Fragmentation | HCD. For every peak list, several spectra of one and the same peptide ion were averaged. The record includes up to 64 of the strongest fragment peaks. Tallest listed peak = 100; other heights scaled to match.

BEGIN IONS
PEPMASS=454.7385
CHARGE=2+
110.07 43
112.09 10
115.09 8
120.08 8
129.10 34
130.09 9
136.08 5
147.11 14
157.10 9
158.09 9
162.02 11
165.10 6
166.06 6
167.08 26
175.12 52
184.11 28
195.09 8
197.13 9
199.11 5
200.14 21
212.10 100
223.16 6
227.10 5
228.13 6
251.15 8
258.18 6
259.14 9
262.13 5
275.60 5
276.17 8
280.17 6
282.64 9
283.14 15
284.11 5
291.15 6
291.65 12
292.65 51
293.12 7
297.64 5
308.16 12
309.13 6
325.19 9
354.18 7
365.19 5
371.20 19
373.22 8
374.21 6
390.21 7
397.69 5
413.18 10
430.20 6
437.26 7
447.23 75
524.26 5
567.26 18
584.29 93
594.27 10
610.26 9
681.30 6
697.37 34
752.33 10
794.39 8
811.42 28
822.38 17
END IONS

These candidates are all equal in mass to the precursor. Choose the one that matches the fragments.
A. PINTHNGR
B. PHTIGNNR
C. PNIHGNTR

Candidate C.

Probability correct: 0.99
Peak identities:
212.10	b2
584.29	y5
447.23	y4
175.12	y1
292.65	y5++
110.07	imm. H
697.37	y6
184.11	a2
811.42	y7
200.14	int NI-CO
567.26	y5-NH3
308.16	b3-NH3
112.09	imm. R-NH3
158.09	y1-NH3
325.19	b3
259.14	y2-NH3
794.39	y7-NH3
251.15	int IH
195.09	int HG
276.17	y2
390.21	y3
223.16	int IH-CO
309.13	int HGN
228.13	int NI
430.20	y4-NH3
365.19	int NIH